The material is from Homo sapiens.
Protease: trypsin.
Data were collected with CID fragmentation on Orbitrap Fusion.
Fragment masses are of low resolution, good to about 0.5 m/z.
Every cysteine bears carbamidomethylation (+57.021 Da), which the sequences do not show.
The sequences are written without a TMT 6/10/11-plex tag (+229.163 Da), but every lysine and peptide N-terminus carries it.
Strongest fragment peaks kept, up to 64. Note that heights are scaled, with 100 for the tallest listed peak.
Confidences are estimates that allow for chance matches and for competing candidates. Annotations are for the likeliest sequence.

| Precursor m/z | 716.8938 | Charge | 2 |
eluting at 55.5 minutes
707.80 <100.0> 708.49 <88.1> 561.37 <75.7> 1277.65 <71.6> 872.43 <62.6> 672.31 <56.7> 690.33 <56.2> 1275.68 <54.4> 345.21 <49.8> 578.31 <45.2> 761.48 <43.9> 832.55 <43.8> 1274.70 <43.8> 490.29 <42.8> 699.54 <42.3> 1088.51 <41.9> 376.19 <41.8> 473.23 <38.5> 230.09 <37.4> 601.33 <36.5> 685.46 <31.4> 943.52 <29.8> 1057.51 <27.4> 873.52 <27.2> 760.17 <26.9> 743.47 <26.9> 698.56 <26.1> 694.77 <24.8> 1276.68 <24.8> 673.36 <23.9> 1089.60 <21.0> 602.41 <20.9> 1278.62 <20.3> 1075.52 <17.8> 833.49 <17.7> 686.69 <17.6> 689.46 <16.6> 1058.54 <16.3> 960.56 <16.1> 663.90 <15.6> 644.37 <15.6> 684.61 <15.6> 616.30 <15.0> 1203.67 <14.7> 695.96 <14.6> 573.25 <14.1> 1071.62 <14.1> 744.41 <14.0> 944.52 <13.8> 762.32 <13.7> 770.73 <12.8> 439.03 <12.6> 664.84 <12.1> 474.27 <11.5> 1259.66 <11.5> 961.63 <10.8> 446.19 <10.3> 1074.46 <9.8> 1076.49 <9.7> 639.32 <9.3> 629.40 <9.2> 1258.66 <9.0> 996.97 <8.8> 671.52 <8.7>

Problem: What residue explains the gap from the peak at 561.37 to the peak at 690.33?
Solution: The step is 128.96; glutamate (E) has residue mass 129.04 and matches it.

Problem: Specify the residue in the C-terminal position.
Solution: Lysine (K)

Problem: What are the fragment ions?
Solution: p-H2O++ = 707.80; y3 = 561.37; b6 = 872.43; b4 = 672.31; y4 = 690.33; b1 = 345.21; y5 = 761.48; y6 = 832.55; y2 = 490.29; y8 = 1088.51; y1 = 376.19; b2 = 473.23; b3 = 601.33; b7 = 943.52; b8 = 1057.51; b6 isotope = 873.52; b5 or y5-H2O = 743.47; y8 isotope = 1089.60; y6 isotope = 833.49; b8 isotope = 1058.54; y7 = 960.56; a4 = 644.37; a3 = 573.25; b7 isotope = 944.52; y5 isotope = 762.32; b2 isotope = 474.27; y7 isotope = 961.63

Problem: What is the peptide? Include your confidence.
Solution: DQQAAEANK
Assignment confidence: almost certain

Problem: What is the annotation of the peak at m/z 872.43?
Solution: It is b6 at m/z 872.43: the first 6 residues (DQQAAE), charge 1+.